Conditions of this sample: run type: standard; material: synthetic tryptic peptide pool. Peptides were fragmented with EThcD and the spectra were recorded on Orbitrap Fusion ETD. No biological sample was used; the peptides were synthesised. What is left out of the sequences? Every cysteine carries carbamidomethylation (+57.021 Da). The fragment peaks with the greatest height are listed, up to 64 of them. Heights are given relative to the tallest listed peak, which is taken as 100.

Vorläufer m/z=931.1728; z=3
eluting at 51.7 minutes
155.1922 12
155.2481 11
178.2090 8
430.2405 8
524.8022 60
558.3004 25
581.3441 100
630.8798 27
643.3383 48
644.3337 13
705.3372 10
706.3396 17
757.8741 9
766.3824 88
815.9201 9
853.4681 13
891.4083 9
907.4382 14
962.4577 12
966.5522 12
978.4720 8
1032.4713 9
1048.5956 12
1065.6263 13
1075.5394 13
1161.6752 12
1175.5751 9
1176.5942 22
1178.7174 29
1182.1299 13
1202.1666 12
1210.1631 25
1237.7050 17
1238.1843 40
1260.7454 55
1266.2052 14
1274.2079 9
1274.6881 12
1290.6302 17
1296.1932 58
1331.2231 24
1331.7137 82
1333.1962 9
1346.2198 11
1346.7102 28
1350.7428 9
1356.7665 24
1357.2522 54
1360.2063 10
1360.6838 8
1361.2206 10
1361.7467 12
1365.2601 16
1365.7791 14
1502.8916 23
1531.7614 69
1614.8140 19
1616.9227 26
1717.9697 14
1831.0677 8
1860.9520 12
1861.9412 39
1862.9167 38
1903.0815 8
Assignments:
430.2405: z4
524.8022: b10(2+)
558.3004: z5
581.3441: b11(2+)
630.8798: b12(2+)
643.3383: c6
705.3372: z6
706.3396: z6+1
757.8741: y13-17(2+)
766.3824: y13(2+)
815.9201: y14(2+)
853.4681: c8
891.4083: z7
907.4382: y7
962.4577: z8
966.5522: c9
978.4720: y8
1048.5956: b10
1065.6263: c10
1075.5394: z9
1161.6752: b11
1175.5751: y10-17
1176.5942: z10
1178.7174: c11
1182.1299: c21(2+)
1202.1666: z21(2+)
1210.1631: y21(2+)
1237.7050: z22(2+)
1260.7454: b12
1266.2052: z23(2+)
1274.2079: y23(2+)
1290.6302: z11
1296.1932: c23(2+)
1331.7137: c24(2+)
1502.8916: c14
1531.7614: y13
1614.8140: z14
1616.9227: c15
1717.9697: c16
1831.0677: c17
Plausible peptides: {"M(ox)PGARPLPLVLVPQNTLAWM(ox)QLDAK": "95%"}
Mods: oxidation on M1 and oxidation on M20
Chemical formula: C126H207N33O34S2
Calculated mass: 2790.4925 Da
Precursor error: +1.5 ppm
Cleavages seen: 19 of 24